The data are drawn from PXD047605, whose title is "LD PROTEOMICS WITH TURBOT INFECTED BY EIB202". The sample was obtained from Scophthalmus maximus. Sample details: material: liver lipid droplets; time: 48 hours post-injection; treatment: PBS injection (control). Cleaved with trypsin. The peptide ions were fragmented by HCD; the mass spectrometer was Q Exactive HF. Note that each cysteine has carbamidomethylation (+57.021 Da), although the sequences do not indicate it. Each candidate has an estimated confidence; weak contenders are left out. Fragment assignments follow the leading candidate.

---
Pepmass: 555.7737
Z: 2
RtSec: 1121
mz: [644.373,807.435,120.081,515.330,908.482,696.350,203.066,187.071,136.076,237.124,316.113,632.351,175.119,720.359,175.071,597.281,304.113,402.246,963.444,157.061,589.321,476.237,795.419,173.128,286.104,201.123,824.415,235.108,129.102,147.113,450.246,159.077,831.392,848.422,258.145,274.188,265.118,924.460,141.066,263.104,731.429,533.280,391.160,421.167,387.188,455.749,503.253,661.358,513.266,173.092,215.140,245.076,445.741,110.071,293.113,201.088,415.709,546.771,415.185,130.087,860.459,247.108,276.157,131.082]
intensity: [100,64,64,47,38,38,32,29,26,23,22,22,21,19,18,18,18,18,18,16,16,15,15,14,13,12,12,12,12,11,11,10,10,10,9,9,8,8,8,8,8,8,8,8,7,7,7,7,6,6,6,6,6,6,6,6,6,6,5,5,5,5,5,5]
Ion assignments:
* 136.08 = imm Y
* 175.07 = a2
* 175.12 = y1
* 203.07 = b2
* 237.12 = internal TY-CO
* 247.11 = internal TY-H2O
* 265.12 = internal TY
* 274.19 = y2
* 286.10 = b3-H2O
* 293.11 = internal YE
* 304.11 = b3
* 402.25 = y3
* 445.74 = y7-H2O 2+
* 503.25 = y8-H2O 2+
* 515.33 = y4
* 546.77 = precursor-H2O 2+
* 644.37 = y5
* 807.44 = y6
* 908.48 = y7
Matches:
* SDTYELQVR | 99%
Modified residues: none; Calculated mass: 1109.5353 Da; Explained intensity: 45%; Bonds covered: 7 of 8; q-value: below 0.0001; Order taken from the database: S1-D2
Probably mixed in: FDQMLAEEK, 2+, precursor 555.76. Ions: y1 147.11, b2 263.10, y2 276.16, b3 391.16, y4 476.24, y5 589.32, y6 720.36, y7 848.42, y8 963.44